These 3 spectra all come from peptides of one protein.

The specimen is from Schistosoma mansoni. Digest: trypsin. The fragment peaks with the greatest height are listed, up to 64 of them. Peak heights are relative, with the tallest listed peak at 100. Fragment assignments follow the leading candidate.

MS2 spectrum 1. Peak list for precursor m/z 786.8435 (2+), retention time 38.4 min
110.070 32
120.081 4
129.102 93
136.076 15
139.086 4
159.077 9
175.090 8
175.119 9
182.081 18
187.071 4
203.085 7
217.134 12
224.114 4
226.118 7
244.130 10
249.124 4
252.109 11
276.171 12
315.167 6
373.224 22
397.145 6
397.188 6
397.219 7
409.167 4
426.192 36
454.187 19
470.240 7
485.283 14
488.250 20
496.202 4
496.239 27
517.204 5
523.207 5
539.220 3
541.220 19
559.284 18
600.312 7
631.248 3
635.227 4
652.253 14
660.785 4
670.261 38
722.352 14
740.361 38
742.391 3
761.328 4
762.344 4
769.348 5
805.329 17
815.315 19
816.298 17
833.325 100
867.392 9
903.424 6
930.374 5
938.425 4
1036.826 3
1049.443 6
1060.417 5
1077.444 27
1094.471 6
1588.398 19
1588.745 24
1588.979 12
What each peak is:
mz,ion
182.08,y(1)
496.24,y(4)
740.36,y(6)
903.42,y(7)
203.09,b(2)
454.19,b(4)
541.22,b(5)
670.26,b(6)
833.33,b(7)
930.37,b(8)
1077.44,b(9)
660.79,b(11)++
722.35,y(6)-H2O
523.21,b(5)-H2O
652.25,b(6)-H2O
815.32,b(7)-H2O
816.30,b(7)-NH3
1060.42,b(9)-NH3
175.09,a(2)
426.19,a(4)
805.33,a(7)
159.08,DA-CO internal
187.07,DA internal
224.11,NH-CO internal
244.13,KD internal
252.11,NH internal
276.17,FK internal
315.17,KDA internal
373.22,PFK internal
488.25,PFKD internal
517.20,HSEY internal
559.28,PFKDA internal
110.07,imm. H
120.08,imm. F
136.08,imm. Y
ID: MANHSEYPFKDAY, 0.99

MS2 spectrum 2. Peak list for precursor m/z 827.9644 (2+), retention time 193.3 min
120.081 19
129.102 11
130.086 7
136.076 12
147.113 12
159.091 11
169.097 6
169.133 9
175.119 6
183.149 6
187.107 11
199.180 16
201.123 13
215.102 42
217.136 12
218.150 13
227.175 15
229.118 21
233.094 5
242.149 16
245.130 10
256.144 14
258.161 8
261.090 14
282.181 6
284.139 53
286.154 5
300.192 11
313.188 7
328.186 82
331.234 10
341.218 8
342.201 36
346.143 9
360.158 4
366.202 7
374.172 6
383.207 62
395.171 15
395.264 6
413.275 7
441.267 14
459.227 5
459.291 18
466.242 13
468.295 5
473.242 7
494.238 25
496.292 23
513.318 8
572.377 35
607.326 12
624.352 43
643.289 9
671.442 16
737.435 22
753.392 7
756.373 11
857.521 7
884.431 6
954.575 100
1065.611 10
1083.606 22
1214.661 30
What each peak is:
mz,ion
147.11,y(1)
218.15,y(2)
331.23,y(3)
459.29,y(4)
572.38,y(5)
671.44,y(6)
857.52,y(7)
954.58,y(8)
1083.61,y(9)
1214.66,y(10)
215.10,b(2)
328.19,b(3)
441.27,b(4)
129.10,y(1)-H2O
130.09,y(1)-NH3
201.12,y(2)-NH3
1065.61,y(9)-H2O
187.11,a(2)
300.19,a(3)
413.28,a(4)
199.18,LL-CO internal
217.14,LM-CO internal
227.18,LL internal
229.12,DL internal
233.09,ME-CO internal
242.15,LQ internal
245.13,LM internal
256.14,PW-CO internal
258.16,WV-CO internal
261.09,ME internal
284.14,PW internal
286.15,WV internal
313.19,QIA internal
341.22,VLQ internal
342.20,DLL internal
374.17,LME internal
383.21,PWV internal
473.24,DLLM internal
496.29,PWVL internal
624.35,PWVLQ internal
737.44,PWVLQI internal
159.09,imm. W
ID: VDLLMEPWVLQIAK, 0.99

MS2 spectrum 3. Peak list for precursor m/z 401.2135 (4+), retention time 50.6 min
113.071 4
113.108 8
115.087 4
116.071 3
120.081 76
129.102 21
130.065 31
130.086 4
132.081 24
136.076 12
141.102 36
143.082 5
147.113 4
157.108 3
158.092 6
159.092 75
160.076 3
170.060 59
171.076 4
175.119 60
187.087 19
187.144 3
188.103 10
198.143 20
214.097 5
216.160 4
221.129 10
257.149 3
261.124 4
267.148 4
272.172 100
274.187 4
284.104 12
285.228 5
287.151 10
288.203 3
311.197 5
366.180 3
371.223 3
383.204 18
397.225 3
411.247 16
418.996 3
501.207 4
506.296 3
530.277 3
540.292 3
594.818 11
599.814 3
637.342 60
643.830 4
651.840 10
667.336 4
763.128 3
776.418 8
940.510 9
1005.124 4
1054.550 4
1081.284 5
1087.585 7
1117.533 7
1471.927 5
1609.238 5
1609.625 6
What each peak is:
mz,ion
175.12,y(1)
274.19,y(2)
411.25,y(3)
540.29,y(4)
637.34,y(5)
397.23,y(6)++
940.51,y(7)
1087.59,y(8)
594.82,y(9)++
651.84,y(10)++
157.11,y(1)-H2O
158.09,y(1)-NH3
776.42,y(6)-NH3
366.18,EHV internal
383.20,RPE internal
530.28,FRPE internal
120.08,imm. F
159.09,imm. W
ID: LWNTFFRPEHVR, 0.98

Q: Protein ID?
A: Aldo-keto reductase, putative (G4LXS0).

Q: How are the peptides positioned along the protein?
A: LWNTFFRPEHVR (78-89), VDLLMEPWVLQIAK (220-233), MANHSEYPFKDAY (298-310).

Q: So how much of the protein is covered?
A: The peptides cover 39 of the 310 residues, i.e. 13%.